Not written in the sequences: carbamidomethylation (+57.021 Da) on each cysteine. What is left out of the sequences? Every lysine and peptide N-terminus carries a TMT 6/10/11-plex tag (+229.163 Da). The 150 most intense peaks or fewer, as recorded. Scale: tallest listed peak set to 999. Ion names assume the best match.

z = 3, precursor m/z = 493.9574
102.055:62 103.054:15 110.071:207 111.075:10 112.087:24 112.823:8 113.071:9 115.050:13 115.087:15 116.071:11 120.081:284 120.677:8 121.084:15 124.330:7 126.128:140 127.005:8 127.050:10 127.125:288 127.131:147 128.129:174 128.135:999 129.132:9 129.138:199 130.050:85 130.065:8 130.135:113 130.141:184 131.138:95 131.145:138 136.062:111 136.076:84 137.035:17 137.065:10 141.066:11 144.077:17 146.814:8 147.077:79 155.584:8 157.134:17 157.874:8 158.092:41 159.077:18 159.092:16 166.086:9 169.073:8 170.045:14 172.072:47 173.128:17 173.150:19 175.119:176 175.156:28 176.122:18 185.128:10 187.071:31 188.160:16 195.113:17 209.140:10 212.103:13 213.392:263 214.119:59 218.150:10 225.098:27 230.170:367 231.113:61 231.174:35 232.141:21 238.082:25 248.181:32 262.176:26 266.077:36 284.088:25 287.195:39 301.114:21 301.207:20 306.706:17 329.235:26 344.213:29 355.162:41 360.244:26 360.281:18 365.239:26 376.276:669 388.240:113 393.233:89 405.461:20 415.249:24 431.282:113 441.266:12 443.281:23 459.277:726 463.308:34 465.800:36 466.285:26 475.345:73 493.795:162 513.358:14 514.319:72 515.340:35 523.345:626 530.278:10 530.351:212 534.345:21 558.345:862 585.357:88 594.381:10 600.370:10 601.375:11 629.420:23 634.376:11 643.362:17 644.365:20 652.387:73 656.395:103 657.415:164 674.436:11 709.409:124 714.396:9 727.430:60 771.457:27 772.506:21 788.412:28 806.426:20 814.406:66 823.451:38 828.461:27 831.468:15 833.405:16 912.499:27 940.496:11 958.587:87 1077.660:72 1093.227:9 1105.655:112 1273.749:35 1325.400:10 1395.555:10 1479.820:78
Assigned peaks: 376.276 y_1 | 523.345 y_2 | 262.176 y_2^2 | 652.387 y_3 | 709.409 y_4 | 823.451 y_5 | 287.195 b_1 | 388.240 b_2 | 459.277 b_3 | 558.345 b_4 | 657.415 b_5 | 771.457 b_6 | 634.376 y_3-H2O | 806.426 y_5-NH3 | 441.266 b_3-H2O | 940.496 b_8-NH3 | 360.244 a_2 | 431.282 a_3 | 530.351 a_4 | 629.420 a_5 | 144.077 internal NG-CO | 159.077 internal GE-CO | 172.072 internal NG | 187.071 internal GE | 214.119 internal VN | 301.114 internal NGE | 102.055 imm. E | 120.081 imm. F | 230.170 tag ion | 126.128 reporter ion | 127.125 reporter ion | 127.131 reporter ion | 128.129 reporter ion | 128.135 reporter ion | 129.132 reporter ion | 129.138 reporter ion | 130.135 reporter ion | 130.141 reporter ion | 131.138 reporter ion | 131.145 reporter ion | 121.084 imm. F+i | 231.174 tag ion+i
Peptide call: GTAVVNGEFK 99%
Elemental formula: C61[13C]8H112N14[15N]2O19 | Error: +0.3 ppm | Intensity explained: 68% | Bonds covered: 9 of 9 | Measured neutral mass: 1478.850 Da

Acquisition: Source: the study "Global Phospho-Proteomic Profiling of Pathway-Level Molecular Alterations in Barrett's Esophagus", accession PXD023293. The material is from Homo sapiens. Conditions of this sample: material: esophageal biopsy; multiplexed: Barrett's esophagus, paired adjacent normal and non-Barrett's control biopsies. Digestion protease: trypsin. The spectra were recorded on Q Exactive HF-X. Fragment m/z values are singly charged equivalents where a charge could be assigned, and as recorded otherwise.